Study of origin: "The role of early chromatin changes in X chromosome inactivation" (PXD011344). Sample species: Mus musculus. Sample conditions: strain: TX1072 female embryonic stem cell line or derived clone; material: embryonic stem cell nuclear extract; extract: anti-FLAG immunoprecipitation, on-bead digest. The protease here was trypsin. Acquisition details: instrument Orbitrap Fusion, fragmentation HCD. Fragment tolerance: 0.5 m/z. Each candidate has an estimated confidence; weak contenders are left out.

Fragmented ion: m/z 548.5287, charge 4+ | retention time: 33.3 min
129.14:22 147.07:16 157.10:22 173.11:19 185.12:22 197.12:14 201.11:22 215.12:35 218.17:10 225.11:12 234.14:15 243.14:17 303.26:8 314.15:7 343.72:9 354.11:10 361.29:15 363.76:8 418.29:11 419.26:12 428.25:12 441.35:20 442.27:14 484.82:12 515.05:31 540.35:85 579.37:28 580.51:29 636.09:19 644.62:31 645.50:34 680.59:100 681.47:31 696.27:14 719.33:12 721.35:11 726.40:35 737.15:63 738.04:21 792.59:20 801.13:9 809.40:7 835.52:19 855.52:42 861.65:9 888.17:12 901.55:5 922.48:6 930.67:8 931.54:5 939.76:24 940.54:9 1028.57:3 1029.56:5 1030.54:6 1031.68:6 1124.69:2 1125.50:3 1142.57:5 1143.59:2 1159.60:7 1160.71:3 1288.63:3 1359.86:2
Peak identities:
y1-H2O 129.14
y1 147.07
a2 157.10
b2 185.12
y2-NH3 201.11
y2 218.17
y4-NH3 428.25
y10 2+ 580.51
y6 or y11 2+ 644.62
y12 2+ 680.59
b7 719.33
y13 2+ 737.15
y14 2+ or b15-H2O 2+ 801.13
y15-H2O 2+ 835.52
y16 2+ 888.17
y8 901.55
y17 2+ 939.76
y9 1030.54
y10-NH3 1142.57
y10 1159.60
y10 isotope 1160.71
y11 1288.63
y12 1359.86
ID: IAECSSQLAEEEEKAKNLAK
How sure: 99%
Mods: none
Monoisotopic mass: 2190.0838 Da
Mass error: +0.9 ppm
Explained intensity: 40%
Taxon: Mus musculus
Neutral mass: 2190.086 Da